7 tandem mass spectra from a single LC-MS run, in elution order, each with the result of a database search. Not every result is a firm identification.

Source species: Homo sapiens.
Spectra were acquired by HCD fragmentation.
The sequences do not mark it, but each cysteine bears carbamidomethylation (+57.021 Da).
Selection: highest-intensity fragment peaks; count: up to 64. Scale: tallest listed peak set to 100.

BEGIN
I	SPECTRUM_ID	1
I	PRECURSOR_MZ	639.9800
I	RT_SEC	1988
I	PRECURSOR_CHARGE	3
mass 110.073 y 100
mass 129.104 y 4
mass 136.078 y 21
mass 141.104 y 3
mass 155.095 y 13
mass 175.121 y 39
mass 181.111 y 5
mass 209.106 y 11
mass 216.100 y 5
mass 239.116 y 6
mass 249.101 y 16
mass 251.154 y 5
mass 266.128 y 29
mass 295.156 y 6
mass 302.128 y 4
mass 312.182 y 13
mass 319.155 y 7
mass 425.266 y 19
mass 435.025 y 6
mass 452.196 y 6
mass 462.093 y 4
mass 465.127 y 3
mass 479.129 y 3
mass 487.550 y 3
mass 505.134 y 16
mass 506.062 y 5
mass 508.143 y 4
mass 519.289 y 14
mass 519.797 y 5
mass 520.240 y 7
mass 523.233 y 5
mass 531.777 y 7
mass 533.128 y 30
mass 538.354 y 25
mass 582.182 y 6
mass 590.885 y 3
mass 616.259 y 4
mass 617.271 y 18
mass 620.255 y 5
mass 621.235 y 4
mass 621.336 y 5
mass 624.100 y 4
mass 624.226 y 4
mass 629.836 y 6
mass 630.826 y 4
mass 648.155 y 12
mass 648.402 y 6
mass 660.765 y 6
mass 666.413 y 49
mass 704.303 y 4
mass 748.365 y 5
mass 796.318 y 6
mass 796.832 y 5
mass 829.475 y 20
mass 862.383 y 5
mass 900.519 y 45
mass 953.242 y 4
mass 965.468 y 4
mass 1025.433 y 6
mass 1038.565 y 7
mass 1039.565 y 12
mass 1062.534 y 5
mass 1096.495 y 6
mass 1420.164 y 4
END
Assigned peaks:
* 175.12 = y1
* 312.18 = y2
* 425.27 = y3
* 538.35 = y4
* 666.41 = y5
* 829.48 = y6
* 900.52 = y7
* 519.29 = y8(2+)
* 295.16 = y2-NH3
* 319.16 = b2-NH3
* 181.11 = HA-CO internal
* 209.11 = HA internal
* 251.15 = IH internal
* 266.13 = HQ internal
* 452.20 = HQAD internal
* 110.07 = immonium H
* 136.08 = immonium Y
Assignment: (+42.01)-RHQADACHAYQIIHR [99%]

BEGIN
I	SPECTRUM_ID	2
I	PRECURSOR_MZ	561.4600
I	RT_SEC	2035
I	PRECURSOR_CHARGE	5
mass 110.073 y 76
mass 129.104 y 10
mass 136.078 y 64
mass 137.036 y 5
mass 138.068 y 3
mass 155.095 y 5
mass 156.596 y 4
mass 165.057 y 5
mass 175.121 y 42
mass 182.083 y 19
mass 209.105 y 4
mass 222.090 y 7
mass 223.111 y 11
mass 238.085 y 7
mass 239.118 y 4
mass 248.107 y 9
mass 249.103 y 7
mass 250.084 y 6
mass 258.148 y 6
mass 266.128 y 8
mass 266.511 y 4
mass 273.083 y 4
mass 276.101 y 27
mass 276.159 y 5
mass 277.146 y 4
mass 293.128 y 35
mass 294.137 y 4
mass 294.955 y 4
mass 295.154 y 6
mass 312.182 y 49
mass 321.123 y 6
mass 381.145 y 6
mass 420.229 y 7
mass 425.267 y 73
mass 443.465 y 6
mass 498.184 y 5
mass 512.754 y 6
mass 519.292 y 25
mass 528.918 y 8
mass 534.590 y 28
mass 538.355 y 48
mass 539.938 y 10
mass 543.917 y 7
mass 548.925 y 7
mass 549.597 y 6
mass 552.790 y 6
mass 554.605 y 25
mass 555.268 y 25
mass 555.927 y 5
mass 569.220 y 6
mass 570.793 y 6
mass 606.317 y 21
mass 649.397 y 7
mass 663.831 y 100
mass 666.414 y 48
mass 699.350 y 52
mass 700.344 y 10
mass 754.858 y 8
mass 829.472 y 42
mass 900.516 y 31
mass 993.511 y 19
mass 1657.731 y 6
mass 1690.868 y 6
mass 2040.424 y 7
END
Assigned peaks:
* 175.12 = y1
* 312.18 = y2
* 156.60 = y2(2+)
* 425.27 = y3
* 538.36 = y4
* 666.41 = y5
* 829.47 = y6
* 900.52 = y7
* 519.29 = y8(2+)
* 295.15 = y2-NH3
* 209.11 = HA internal
* 266.13 = HQ internal
* 110.07 = immonium H
* 136.08 = immonium Y
Assignment: (+43.01)-SNGWYNYRHQADACHAYQIIHR [90%]

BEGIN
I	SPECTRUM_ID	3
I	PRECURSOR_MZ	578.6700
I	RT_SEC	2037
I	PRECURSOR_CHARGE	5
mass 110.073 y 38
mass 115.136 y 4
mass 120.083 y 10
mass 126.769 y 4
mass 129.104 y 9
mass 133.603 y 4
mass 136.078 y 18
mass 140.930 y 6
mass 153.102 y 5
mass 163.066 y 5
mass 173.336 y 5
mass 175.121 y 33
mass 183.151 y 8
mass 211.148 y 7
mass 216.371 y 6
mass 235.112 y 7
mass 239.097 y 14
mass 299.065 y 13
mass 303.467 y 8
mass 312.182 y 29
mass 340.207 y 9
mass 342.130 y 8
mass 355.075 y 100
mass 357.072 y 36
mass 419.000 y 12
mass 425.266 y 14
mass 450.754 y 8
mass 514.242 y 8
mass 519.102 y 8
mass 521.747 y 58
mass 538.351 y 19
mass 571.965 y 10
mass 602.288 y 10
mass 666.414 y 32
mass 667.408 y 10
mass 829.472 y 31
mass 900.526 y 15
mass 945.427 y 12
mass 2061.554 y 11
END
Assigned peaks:
* 175.12 = y1
* 312.18 = y2
* 425.27 = y3
* 538.35 = y4
* 666.41 = y5
* 829.47 = y6
* 900.53 = y7
* 450.75 = y7(2+)
* 110.07 = immonium H
* 136.08 = immonium Y
Assignment: AGSN(+0.98)GWYNYRHQADACHAYQIIHR [70%] / AGSNGWYN(+0.98)YRHQADACHAYQIIHR [10%] / AGSNGWYNYRHQ(+0.98)ADACHAYQIIHR [5%]

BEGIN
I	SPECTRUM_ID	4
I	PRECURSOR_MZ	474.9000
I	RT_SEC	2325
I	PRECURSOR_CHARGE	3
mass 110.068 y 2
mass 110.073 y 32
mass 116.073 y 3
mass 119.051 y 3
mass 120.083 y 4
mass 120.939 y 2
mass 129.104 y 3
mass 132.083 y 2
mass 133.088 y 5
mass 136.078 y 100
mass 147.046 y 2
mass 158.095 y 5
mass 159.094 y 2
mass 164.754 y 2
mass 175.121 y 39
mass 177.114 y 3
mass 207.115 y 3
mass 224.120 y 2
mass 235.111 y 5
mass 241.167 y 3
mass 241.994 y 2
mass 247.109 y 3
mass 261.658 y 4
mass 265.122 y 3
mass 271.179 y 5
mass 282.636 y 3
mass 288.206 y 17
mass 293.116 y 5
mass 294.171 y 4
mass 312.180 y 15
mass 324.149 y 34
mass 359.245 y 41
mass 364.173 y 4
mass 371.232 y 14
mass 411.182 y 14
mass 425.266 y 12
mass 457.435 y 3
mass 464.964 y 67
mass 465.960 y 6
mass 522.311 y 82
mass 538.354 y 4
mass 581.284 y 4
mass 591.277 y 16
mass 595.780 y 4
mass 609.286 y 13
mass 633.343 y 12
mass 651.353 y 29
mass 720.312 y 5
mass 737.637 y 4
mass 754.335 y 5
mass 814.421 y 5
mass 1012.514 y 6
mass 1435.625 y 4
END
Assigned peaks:
* 175.12 = y1
* 288.21 = y2
* 359.25 = y3
* 522.31 = y4
* 261.66 = y4(2+)
* 651.35 = y5
* 814.42 = y6
* 1012.51 = y8
* 324.15 = b2
* 411.18 = b3
* 609.29 = b5
* 158.10 = y1-NH3
* 271.18 = y2-NH3
* 633.34 = y5-H2O
* 591.28 = b5-H2O
* 754.34 = b6-H2O
* 207.12 = YA-CO internal
* 235.11 = YA internal
* 247.11 = TY-H2O internal
* 265.12 = TY internal
* 293.12 = YE internal
* 110.07 = immonium H
* 136.08 = immonium Y
* 159.09 = immonium W
Assignment: WHSPTYEYALR [98%]

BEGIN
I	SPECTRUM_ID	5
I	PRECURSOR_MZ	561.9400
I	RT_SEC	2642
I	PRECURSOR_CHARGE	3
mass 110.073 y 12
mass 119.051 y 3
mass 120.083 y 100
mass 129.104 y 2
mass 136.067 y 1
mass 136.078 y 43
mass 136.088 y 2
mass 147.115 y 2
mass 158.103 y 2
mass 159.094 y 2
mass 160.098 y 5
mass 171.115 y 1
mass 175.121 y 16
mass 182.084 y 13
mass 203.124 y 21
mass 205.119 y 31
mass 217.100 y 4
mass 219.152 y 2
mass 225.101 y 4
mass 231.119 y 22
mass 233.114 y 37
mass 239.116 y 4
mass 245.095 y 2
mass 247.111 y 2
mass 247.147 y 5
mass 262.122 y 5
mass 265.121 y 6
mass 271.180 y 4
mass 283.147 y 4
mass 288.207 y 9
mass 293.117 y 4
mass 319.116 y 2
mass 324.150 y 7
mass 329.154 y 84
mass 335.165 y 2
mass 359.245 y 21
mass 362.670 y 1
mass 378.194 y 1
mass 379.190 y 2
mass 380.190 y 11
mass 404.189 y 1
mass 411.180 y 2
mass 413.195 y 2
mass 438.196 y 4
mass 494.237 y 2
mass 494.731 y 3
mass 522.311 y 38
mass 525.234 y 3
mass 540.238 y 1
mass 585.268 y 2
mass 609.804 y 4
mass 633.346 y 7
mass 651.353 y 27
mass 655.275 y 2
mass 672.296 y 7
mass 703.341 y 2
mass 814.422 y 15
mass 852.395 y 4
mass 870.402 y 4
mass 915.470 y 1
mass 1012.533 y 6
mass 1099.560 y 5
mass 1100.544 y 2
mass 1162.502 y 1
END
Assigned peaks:
* 175.12 = y1
* 288.21 = y2
* 359.25 = y3
* 522.31 = y4
* 651.35 = y5
* 814.42 = y6
* 915.47 = y7
* 1012.53 = y8
* 1099.56 = y9
* 262.12 = b2
* 585.27 = b4
* 672.30 = b5
* 870.40 = b7
* 1162.50 = b9
* 271.18 = y2-NH3
* 633.35 = y5-H2O
* 609.80 = y10-H2O(2+)
* 703.34 = y11-NH3(2+)
* 245.10 = b2-NH3
* 655.28 = b5-NH3
* 852.40 = b7-H2O
* 225.10 = HS internal
* 247.11 = TY-H2O internal
* 265.12 = TY internal
* 293.12 = YE internal
* 324.15 = WH internal
* 411.18 = WHS internal
* 438.20 = NWH internal
* 110.07 = immonium H
* 120.08 = immonium F
* 136.08 = immonium Y
* 159.09 = immonium W
Assignment: FNWHSPTYEYALR [99%]

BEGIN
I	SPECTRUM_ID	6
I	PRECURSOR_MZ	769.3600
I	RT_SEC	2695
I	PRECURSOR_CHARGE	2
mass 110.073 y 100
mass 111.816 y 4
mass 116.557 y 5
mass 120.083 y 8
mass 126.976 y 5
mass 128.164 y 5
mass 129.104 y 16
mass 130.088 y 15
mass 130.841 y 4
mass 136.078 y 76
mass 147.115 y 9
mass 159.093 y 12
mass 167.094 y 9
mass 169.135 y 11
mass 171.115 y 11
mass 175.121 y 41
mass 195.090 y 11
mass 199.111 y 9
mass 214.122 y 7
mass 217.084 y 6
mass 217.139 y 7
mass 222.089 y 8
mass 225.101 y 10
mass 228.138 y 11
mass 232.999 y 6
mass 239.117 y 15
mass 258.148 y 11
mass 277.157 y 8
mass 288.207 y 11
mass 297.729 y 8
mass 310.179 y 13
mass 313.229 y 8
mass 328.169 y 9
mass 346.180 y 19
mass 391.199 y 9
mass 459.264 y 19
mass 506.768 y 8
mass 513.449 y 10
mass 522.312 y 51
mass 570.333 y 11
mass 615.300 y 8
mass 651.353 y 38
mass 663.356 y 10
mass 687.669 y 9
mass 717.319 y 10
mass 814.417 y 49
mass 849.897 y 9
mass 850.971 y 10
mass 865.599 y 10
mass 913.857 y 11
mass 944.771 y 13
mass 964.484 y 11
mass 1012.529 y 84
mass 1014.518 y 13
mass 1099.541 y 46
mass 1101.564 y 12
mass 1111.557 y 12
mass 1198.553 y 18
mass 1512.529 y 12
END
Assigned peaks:
* 175.12 = y1
* 288.21 = y2
* 522.31 = y4
* 651.35 = y5
* 814.42 = y6
* 1012.53 = y8
* 506.77 = y8(2+)
* 1099.54 = y9
* 171.12 = PT-CO internal
* 199.11 = PT internal
* 225.10 = HS internal
* 110.07 = immonium H
* 136.08 = immonium Y
* 159.09 = immonium W
Assignment: N(+0.98)WHSPTYEYALR [98%]

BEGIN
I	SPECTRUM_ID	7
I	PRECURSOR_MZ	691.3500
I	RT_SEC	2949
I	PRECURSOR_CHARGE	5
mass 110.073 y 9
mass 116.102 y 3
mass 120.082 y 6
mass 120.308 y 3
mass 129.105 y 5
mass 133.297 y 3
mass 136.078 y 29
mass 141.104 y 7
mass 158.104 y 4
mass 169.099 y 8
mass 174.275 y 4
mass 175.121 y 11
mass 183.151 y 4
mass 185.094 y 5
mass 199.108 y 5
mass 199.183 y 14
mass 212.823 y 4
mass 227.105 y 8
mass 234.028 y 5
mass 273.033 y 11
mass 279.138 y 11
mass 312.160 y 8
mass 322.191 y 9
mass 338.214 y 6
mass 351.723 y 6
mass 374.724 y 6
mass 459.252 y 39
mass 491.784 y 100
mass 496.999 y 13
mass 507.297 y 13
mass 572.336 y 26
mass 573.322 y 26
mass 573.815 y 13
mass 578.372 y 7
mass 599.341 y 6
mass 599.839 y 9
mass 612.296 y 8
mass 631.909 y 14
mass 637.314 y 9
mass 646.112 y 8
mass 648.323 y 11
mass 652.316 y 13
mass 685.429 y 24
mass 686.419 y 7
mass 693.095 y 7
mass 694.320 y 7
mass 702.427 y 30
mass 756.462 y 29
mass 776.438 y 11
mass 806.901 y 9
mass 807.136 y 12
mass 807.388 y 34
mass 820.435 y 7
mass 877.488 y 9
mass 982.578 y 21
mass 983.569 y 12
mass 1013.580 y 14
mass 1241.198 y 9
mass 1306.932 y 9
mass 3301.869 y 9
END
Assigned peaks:
* 175.12 = y1
* 322.19 = y2
* 459.25 = y3
* 572.34 = y4
* 685.43 = y5
* 756.46 = y6
* 491.78 = y8(2+)
* 573.32 = y9(2+)
* 110.07 = immonium H
* 120.08 = immonium F
* 136.08 = immonium Y
Assignment: (+42.01)-ASEAEVEQLLSERAPLTGHSCYPEALLHFR [60%]